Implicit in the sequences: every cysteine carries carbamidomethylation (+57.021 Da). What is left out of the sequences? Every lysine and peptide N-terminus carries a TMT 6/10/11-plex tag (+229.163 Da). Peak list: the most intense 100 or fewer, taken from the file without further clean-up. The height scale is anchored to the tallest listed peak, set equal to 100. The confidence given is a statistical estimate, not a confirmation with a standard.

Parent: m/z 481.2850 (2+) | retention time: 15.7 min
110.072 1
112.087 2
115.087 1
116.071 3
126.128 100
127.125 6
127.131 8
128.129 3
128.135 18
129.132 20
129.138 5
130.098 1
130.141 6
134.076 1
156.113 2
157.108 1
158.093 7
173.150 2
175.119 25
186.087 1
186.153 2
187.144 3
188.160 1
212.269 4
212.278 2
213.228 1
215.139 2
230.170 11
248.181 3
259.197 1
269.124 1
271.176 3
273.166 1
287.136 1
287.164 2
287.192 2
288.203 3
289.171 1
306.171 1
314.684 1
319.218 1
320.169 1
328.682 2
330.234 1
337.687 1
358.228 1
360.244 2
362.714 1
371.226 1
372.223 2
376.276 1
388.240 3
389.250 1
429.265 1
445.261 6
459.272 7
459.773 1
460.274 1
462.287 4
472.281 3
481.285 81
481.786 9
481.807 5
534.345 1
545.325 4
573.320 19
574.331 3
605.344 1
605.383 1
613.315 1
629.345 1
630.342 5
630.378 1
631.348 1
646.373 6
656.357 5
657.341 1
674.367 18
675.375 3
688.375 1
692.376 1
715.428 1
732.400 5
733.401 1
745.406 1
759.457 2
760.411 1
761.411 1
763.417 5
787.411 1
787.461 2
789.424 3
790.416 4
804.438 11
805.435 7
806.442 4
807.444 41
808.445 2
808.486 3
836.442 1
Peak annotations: 175.119 y1; 288.203 y2; 389.250 y3; 574.331 y5; 287.192 b1; 388.240 b2; 445.261 b3; 573.320 b4; 674.367 b5; 157.108 y1-H2O; 158.093 y1-NH3; 271.176 y2-NH3; 372.223 y3-NH3; 656.357 b5-H2O; 657.341 b5-NH3; 259.197 a1; 360.244 a2; 545.325 a4; 646.373 a5; 472.281 parent-H2O++; 481.285 parent++; 269.124 TGQ-H2O internal; 287.136 TGQ internal; 112.087 imm R-NH3; 230.170 cleaved tag; 126.128 reporter ion; 127.125 reporter ion; 127.131 reporter ion; 128.129 reporter ion; 128.135 reporter ion; 129.132 reporter ion; 129.138 reporter ion; 130.141 reporter ion; 481.786 parent++ isotope; 675.375 b5 isotope
Candidates, best first: {"GTGQTIR": "99%"}
Modified residues: only the fixed ones | Molecular formula: C37[13C]4H73N12[15N]O13 | Theoretical neutral mass: 960.5555 Da | Matched intensity: 70% | Bonds covered: 6 of 6 | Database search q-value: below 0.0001 | Observed mass: 960.555 Da

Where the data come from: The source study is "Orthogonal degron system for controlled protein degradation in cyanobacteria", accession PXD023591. Derived from Synechococcus elongatus PCC 7942 = FACHB-805. Conditions of this sample: strain: PCC 7942; method: TMT labelling, nanoLC-MS/MS Q Exactive HF-X, HCD DDA; mixed conditions: uninduced, 2 h induced, 4 h induced degron system (3 replicates each). Peptides were generated by digestion with trypsin.